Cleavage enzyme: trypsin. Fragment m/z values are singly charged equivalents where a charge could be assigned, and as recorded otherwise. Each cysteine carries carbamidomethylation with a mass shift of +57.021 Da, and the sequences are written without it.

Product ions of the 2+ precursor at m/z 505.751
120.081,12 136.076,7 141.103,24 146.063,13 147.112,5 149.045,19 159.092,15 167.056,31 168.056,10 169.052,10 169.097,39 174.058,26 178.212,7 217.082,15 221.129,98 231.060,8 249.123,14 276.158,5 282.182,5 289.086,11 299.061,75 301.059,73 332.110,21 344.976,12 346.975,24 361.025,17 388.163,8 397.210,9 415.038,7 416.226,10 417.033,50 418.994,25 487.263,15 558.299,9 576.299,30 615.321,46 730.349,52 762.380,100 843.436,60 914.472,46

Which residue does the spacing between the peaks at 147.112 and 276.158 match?
Here the gap is 129.046, a match for glutamate (E) with its residue mass of 129.043.

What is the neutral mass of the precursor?
Taking the proton mass 1.00728 off the m/z and then multiplying by 2 gives 1009.487 Da.

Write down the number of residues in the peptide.
Residue count: 8.

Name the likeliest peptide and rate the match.
TFWSNVEK
Confidence: 0.90

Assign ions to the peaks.
mz,ion
762.38,y6
221.13,a2
576.30,y5
159.09,imm W
249.12,b2
120.08,imm F
388.16,internal WSN
276.16,y2
147.11,y1